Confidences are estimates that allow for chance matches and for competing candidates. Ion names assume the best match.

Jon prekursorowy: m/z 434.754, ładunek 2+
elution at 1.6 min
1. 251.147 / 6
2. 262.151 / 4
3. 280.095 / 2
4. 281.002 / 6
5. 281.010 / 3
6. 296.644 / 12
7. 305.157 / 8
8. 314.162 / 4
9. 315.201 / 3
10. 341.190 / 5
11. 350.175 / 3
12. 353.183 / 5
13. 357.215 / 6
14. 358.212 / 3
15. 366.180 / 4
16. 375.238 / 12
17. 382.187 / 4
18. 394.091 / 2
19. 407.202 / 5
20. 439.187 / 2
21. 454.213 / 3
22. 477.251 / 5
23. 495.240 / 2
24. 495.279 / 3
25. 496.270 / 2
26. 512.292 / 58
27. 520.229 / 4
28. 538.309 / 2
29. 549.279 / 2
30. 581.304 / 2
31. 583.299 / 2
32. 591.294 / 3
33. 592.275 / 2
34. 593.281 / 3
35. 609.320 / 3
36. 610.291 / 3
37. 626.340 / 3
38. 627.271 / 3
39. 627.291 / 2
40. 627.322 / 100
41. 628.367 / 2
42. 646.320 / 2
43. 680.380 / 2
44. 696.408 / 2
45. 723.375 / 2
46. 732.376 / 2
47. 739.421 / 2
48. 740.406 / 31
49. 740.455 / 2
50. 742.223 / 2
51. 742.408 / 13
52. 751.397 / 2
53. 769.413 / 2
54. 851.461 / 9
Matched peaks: 262.151 = y2 +SR; 375.238 = y3 +L; 512.292 = y4 +H; 627.322 = y5 +N[+0.9840]; 314.162 = y5^2+; 740.406 = y6 +I; 357.215 = b3 +KIN[+0.9840]; 358.212 = y3-NH3; 609.320 = y5-H2O; 610.291 = y5-NH3; 305.157 = y5-H2O^2+; 723.375 = y6-NH3; 477.251 = b4-NH3; 366.180 = internal IN[+0.9840]H
Assignment: KIN[+0.9840]HLSR
Conf.: confident
Modifications: deamidation on N3
Elemental formula: C37H65N13O11
Calculated monoisotopic mass: 867.4927 Da
Intensity explained: 64%
Bond coverage: 5 of 6
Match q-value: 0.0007
Protein match: Large ribosomal subunit protein bL17 (rplQ, A5FN14)
Protein's organism: Flavobacterium johnsoniae
Order not fixed by the main ion series: S6-R7

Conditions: Sample species: Flavobacterium johnsoniae. Conditions of this sample: medium: CYE medium. The digesting enzyme was trypsin. Acquired on timsTOF Pro.